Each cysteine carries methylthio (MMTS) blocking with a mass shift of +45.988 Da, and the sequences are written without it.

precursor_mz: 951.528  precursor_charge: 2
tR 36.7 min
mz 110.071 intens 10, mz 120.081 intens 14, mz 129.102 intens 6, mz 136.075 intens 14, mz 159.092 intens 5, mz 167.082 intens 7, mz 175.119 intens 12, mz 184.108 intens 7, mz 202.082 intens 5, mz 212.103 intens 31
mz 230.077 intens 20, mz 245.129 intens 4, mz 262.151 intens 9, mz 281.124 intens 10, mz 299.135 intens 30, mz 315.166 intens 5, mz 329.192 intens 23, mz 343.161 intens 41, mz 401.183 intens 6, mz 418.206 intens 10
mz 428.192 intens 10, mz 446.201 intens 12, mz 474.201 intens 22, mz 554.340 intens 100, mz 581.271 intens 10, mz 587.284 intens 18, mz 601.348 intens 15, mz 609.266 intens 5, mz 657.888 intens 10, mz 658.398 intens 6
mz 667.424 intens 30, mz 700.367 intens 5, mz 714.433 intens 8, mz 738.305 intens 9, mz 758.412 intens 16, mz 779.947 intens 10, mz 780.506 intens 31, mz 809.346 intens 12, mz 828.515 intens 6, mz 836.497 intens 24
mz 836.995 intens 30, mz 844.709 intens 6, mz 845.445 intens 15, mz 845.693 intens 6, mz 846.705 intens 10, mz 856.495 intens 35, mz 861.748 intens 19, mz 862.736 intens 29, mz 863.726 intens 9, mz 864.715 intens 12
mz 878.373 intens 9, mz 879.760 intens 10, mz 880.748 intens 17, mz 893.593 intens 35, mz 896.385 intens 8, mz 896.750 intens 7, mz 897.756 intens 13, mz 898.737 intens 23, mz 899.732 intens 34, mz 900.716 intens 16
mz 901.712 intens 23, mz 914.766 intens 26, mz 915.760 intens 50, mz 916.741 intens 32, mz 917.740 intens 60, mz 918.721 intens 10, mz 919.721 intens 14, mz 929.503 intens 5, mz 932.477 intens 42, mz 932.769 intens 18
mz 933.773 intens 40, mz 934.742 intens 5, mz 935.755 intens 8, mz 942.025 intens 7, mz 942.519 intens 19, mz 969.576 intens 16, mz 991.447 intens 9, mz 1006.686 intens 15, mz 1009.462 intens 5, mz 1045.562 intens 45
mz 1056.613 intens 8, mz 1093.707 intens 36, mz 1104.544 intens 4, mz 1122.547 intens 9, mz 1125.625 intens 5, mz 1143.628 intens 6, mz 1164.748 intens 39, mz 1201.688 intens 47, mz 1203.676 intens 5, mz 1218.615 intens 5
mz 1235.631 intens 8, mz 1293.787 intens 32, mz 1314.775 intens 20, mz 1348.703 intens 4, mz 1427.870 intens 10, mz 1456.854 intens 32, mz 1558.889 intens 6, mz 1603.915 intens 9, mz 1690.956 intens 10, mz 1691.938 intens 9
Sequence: PNSFYEASIILIPKPGR
Assignment confidence: very high, 99%
Elemental formula: C89H140N22O24
Calculated monoisotopic mass: 1901.0411 Da
Share of listed intensity explained: 38%
Bond coverage: 13 of 16
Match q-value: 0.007
From protein: LINE-1 retrotransposable element ORF2 protein (O00370)
Taxon: Homo sapiens
Precursor neutral mass: 1901.041 Da
Cleavage: one end was not made by the enzyme
Order not shown by the fragments: P1-N2, P13-K14, P15-G16
Marked peaks:
175.119	y1
329.192	y3
554.340	y5
667.424	y6
780.506	y7
893.593	y8
1006.686	y9
1093.707	y10
1164.748	y11
1293.787	y12
1456.854	y13
1603.915	y14
1690.956	y15
212.103	b2
299.135	b3
446.201	b4
609.266	b5
738.305	b6
809.346	b7
896.385	b8
1009.462	b9
1122.547	b10
1235.631	b11
1348.703	b12
281.124	b3-H2O
428.192	b4-H2O
878.373	b8-H2O
991.447	b9-H2O
1104.544	b10-H2O
1218.615	b11-NH3
184.108	a2
418.206	a4
581.271	a5
942.519	precursor-H2O^2+
120.081	immonium F
136.075	immonium Y

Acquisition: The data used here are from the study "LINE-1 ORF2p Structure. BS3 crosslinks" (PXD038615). Species sampled: Homo sapiens. Experimental condition: material: purified full-length ORF2p protein; treatment: BS3 cross-linker. The peptides result from digestion with trypsin. The instrument in this experiment was Orbitrap Exploris 480; ions were fragmented by HCD.